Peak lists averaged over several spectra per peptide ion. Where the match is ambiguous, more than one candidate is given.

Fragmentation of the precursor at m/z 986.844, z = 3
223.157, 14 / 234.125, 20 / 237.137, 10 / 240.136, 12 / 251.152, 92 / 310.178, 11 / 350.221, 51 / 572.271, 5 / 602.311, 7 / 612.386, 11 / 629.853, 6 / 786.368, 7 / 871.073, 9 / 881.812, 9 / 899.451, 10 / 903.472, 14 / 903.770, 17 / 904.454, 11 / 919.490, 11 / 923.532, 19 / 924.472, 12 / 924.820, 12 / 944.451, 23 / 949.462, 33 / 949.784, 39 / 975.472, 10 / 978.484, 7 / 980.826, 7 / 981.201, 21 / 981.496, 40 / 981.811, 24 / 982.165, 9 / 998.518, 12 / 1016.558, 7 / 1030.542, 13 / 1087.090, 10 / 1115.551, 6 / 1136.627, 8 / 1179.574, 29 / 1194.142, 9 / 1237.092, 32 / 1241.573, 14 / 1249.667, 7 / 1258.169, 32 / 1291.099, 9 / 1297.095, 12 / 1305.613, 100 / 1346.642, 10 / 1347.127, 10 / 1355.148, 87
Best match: ADEKGADVLVLTSGQTDNKIHGTANIYK - probable
Elemental formula: C127H208N36O45; Monoisotopic mass: 2957.5094 Da; Intensity explained: 22%; Cleavages seen: 13 of 27; Source protein: Uncharacterized protein YahO (yahO, P75694); Residues: 62-89
Ion assignments:
- 981.496: b10-NH3
- 1258.169: y24²⁺
- 903.472: y8
- 1030.542: y19²⁺
- 924.820: y26³⁺
- 924.472: y17²⁺
- 998.518: b10
- 310.178: y2
- 1087.090: y20²⁺
- 899.451: b9
- 1194.142: y22²⁺
- 881.812: y25³⁺
- 1136.627: y21²⁺
- 1016.558: y9
- 786.368: b8
- 629.853: y11²⁺
- 572.271: b6

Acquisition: Species sampled: Escherichia coli. Fragmentation type: HCD.